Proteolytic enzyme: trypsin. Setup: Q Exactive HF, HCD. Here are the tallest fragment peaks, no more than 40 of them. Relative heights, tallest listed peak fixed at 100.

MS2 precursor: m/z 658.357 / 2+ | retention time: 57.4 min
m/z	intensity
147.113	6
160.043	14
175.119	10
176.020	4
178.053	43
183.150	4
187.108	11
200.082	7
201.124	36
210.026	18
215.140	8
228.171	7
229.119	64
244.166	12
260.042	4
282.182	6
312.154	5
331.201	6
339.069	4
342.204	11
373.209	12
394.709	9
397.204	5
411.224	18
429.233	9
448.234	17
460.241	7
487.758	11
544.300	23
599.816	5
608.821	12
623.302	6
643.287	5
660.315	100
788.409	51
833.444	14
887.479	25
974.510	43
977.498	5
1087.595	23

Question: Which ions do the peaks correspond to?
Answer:
175.119 → y1
448.234 → y3
660.315 → y5
788.409 → y6
394.709 → y6²⁺
887.479 → y7
974.510 → y8
487.758 → y8²⁺
1087.595 → y9
544.300 → y9²⁺
608.821 → y10²⁺
229.119 → b2
342.204 → b3
429.233 → b4
643.287 → y5-NH3
599.816 → y10-H2O²⁺
411.224 → b4-H2O
201.124 → a2
187.108 → int SV
228.171 → int VK

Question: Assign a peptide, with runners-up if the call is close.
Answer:
1) VELSVKPDC[+57.0215]IR, very high, 99%

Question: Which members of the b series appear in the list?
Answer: b2, b3 and b4.

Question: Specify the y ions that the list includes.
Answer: y1, y3, y5, y6, y7, y8, y9 and y10.